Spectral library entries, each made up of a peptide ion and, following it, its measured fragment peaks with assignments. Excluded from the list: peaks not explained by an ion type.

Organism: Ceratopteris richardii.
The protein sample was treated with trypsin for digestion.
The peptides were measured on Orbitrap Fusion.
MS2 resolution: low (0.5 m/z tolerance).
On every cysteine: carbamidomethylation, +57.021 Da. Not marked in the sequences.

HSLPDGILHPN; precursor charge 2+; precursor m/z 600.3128
225.07=57 <b2>
230.10=86 <y2>
320.21=26 <b3-H2O>
338.15=57 <b3>
480.11=20 <y4>
485.83=87 <b9 2+>
550.28=47 <b5>
591.44=999 <precursor-H2O 2+>
633.27=24 <y6-NH3>
650.36=61 <y6>
651.40=29 <y6 isotope>
720.37=24 <b7>
833.37=60 <b8>
834.34=30 <b8 isotope>
862.38=273 <y8>
863.36=130 <y8 isotope>
952.49=52 <b9-H2O>
953.45=19 <b9-H2O isotope>
970.47=211 <b9>
971.45=124 <b9 isotope>
975.48=133 <y9>
976.50=65 <y9 isotope>
1062.50=69 <y10>
1063.51=44 <y10 isotope>
Match probability: 99%

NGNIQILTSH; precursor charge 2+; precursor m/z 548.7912
286.08=71 <b3>
344.14=234 <y3>
399.16=82 <b4>
457.11=247 <y4>
539.42=999 <precursor-H2O 2+>
570.37=161 <y5>
623.33=102 <b6-NH3>
640.35=238 <b6>
641.43=77 <b6 isotope>
698.35=227 <y6>
753.41=92 <b7>
811.40=148 <y7>
837.43=163 <b8-NH3>
Match probability: 99%

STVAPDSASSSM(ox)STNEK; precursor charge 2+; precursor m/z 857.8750
359.14=184 <b4>
491.15=74 <y4>
578.23=124 <y5>
678.97=635 <y13 2+>
714.63=801 <y14 2+>
729.32=261 <b8>
730.44=157 <b8 isotope>
812.11=117 <y7>
899.51=190 <y8>
986.45=66 <y9>
1144.38=75 <y11>
1338.61=75 <y13-H2O>
1356.49=999 <y13>
1357.54=669 <y13 isotope>
1427.49=75 <y14>
Match probability: 99%